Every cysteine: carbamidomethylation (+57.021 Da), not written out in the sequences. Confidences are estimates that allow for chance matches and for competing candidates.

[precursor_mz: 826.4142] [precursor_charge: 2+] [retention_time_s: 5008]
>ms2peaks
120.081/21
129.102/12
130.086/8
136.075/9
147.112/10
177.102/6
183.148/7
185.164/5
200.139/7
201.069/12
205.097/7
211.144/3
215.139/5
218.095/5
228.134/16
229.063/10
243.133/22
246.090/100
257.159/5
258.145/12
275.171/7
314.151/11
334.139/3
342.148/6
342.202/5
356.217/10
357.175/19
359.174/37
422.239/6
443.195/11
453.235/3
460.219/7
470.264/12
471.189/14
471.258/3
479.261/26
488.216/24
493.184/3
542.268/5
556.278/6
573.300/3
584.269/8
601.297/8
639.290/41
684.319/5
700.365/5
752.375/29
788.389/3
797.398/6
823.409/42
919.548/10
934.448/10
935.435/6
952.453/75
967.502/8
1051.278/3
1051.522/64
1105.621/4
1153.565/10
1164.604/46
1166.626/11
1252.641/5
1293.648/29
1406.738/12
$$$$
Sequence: MNLELVEALCGFQK (very strong)
Share of listed intensity explained: 83% | Cleavages seen: 12 of 13 | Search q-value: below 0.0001 | Taxon: Nasonia vitripennis | Measured neutral mass: 1650.814 Da | Order not shown by the fragments: M1-N2
Peak identities: 246.09 (b2); 952.45 (y8); 1051.52 (y9); 1164.60 (y10); 823.41 (y7); 639.29 (y5); 359.17 (b3); 1293.65 (y11); 752.38 (y6); 479.26 (y4); 488.22 (b4); 243.13 (internal LE); 120.08 (immonium F); 357.18 (internal NLE); 228.13 (internal NL); 471.19 (b4-NH3); 1406.74 (y12); 129.10 (y1-H2O); 258.15 (y2-NH3); 934.45 (y8-H2O); 356.22 (internal LEL); 147.11 (y1); 229.06 (b2-NH3); 584.27 (b5-NH3); 601.30 (b5); 130.09 (y1-NH3); 275.17 (y2); 200.14 (internal NL-CO); 205.10 (internal GF); 460.22 (a4); 935.44 (y8-NH3); 177.10 (internal GF-CO); 342.15 (b3-NH3); 422.24 (y3); 218.10 (a2); 215.14 (internal LE-CO); 342.20 (internal ELV); 257.16 (y2-H2O); 700.37 (b6); 493.18 (internal CGFQ)
Another precursor seems to contribute: ISQAVDAGIIFSTDSK [z=2] - 684.32 (y6); 797.40 (y7); 967.50 (y9); 1153.57 (y11); 1252.64 (y12)

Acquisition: The sample material stems from Nasonia vitripennis. Proteins were subjected to digestion with trypsin. The mass spectrometer used for acquisition was Q Exactive HF.